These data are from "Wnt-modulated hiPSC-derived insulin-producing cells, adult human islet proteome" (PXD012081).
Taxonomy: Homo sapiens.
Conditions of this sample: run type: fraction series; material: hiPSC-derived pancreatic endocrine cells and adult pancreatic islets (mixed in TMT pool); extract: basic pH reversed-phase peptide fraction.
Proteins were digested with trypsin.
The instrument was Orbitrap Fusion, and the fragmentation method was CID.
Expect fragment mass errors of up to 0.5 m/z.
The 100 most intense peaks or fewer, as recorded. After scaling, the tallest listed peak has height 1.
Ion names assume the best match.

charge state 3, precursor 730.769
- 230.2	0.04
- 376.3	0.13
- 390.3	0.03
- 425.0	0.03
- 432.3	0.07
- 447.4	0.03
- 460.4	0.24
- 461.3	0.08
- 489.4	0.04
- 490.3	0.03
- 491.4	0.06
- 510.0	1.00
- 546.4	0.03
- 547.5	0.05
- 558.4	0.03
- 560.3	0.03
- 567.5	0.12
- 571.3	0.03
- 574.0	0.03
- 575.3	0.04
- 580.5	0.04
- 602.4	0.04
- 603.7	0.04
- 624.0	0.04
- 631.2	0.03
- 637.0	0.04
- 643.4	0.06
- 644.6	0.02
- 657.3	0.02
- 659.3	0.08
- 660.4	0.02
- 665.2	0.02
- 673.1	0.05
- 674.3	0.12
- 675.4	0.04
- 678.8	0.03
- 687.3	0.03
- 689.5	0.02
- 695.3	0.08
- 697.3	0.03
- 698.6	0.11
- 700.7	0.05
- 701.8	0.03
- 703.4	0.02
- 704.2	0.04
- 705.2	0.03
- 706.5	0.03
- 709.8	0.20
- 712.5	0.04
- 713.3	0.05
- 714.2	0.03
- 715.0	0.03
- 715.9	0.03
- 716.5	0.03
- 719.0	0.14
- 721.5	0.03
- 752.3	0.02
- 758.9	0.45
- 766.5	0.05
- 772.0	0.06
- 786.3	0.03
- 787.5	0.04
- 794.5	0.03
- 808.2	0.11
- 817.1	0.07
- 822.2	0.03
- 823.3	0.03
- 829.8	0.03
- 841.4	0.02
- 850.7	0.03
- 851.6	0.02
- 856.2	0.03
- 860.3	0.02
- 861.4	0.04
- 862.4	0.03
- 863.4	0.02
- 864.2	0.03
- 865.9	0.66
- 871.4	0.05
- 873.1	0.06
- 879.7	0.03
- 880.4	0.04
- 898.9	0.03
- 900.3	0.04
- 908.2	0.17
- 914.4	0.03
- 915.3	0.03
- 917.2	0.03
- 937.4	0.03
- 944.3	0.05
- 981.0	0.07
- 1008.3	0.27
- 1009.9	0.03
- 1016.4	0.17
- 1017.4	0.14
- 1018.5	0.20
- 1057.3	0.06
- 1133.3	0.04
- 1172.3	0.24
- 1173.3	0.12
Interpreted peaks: [(376.3, "y1 +K[TMT6plex]"), (1018.5, "y5"), (510.0, "y5 2+"), (567.5, "y6 2+ +N[Deamidated]"), (709.8, "y9 2+ +TAI"), (560.3, "b3 +[TMT6plex]-SDQ"), (944.3, "b7"), (1172.3, "b9 +IN[Deamidated]"), (908.2, "b13 2+"), (659.3, "b4 or y8 2+"), (1173.3, "b9 M+1")]
Likeliest peptide: [TMT6plex]-SDQVITAIN[Deamidated]GIK[TMT6plex]DK[TMT6plex]
Match probability: 0.99
Modified residues: a TMT 6/10/11-plex tag on the N-terminus, deamidation on N9, a TMT 6/10/11-plex tag on K12 and a TMT 6/10/11-plex tag on K14 | Elemental formula: C88[13C]12H171N20[15N]3O30 | Intensity explained: 30% | Measured neutral mass: 2189.285 Da